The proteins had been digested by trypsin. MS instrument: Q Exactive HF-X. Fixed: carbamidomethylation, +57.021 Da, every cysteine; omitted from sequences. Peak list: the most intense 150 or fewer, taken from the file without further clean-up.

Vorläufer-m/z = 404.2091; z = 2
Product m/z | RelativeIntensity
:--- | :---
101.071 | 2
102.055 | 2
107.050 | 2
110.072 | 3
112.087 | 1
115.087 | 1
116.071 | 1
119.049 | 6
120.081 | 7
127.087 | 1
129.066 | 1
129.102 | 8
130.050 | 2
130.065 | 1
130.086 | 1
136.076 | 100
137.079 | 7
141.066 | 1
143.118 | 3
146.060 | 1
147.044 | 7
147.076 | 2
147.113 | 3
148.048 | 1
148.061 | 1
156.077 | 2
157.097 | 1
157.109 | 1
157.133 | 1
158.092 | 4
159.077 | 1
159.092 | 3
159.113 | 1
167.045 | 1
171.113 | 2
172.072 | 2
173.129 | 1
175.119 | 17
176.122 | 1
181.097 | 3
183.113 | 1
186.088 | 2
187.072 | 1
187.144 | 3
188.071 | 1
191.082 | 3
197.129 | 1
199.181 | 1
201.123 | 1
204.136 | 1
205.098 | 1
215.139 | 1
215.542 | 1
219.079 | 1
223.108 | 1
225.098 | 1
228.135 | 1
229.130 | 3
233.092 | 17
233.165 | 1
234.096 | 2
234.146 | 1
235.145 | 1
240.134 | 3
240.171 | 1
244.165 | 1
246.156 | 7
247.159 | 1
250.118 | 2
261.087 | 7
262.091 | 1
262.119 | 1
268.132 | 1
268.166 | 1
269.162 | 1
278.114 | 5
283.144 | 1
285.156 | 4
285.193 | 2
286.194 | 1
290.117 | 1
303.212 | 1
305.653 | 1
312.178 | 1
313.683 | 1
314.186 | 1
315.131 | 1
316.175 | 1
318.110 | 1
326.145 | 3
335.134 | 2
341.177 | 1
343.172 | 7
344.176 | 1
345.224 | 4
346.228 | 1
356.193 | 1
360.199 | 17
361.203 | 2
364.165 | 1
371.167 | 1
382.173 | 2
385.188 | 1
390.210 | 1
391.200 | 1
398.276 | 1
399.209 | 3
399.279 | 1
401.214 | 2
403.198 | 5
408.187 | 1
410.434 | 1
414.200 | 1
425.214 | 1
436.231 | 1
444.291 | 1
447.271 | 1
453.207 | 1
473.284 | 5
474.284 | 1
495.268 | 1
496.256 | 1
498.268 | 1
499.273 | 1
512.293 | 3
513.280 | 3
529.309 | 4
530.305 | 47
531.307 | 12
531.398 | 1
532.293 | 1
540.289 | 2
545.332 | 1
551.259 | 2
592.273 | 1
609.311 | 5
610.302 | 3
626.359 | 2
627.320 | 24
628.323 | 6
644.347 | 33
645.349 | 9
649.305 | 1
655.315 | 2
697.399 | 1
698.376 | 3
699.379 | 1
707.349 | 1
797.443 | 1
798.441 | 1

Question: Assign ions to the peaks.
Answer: 175.119 [y1], 246.156 [y2], 360.199 [y3], 473.284 [y4], 530.305 [y5], 644.347 [y6], 278.114 [b2], 335.134 [b3], 157.109 [y1-H2O], 158.092 [y1-NH3], 229.130 [y2-NH3], 343.172 [y3-NH3], 513.280 [y5-NH3], 627.320 [y6-NH3], 261.087 [b2-NH3], 318.110 [b3-NH3], 250.118 [a2], 143.118 [internal GL-CO], 171.113 [internal GL], 172.072 [internal NG], 186.088 [internal NA], 228.135 [internal LN], 285.156 [internal NGL], 356.193 [internal GLNA], 112.087 [immonium R-NH3], 136.076 [immonium Y], 137.079 [immonium Y M+1], 176.122 [y1 M+1], 247.159 [y2 M+1], 262.091 [b2-NH3 M+1], 344.176 [y3-NH3 M+1], 361.203 [y3 M+1], 474.284 [y4 M+1], 531.307 [y5 M+1], 628.323 [y6-NH3 M+1], 645.349 [y6 M+1]

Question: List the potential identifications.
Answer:
1. YNGLNAR - firm